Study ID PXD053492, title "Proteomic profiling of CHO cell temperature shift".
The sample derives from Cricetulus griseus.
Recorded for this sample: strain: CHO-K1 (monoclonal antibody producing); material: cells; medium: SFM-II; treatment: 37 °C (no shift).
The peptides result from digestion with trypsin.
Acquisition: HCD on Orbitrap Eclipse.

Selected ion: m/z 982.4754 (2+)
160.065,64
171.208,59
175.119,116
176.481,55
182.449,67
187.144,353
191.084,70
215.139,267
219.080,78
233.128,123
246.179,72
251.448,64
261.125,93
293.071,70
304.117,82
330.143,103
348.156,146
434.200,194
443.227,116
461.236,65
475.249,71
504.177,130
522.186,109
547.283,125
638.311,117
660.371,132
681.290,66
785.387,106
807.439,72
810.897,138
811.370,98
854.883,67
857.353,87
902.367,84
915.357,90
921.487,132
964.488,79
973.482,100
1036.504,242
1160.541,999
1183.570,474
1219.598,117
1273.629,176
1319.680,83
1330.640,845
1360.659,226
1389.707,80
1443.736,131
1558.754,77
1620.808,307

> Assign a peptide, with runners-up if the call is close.
TLEPYSLPFMFYNDVK
Assignment confidence: high, 99%
Other contenders: none in contention

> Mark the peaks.
187.144: a_2; 215.139: b_2; 246.179: y_2; 330.143: int. PYS-18; 348.156: int. PYS; 461.236: int. PYSL; 475.249: y_4; 638.311: y_5; 785.387: y_6; 810.897: y_13^2; 973.482: p-18^2; 1160.541: y_9; 1273.629: y_10; 1360.659: y_11; 1620.808: y_13

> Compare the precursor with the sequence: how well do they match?
The theoretical m/z is 982.4791, which gives an error of -3.8 ppm.

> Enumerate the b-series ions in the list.
b2.

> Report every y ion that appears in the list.
y2, y4, y5, y6, y9, y10, y11 and y13.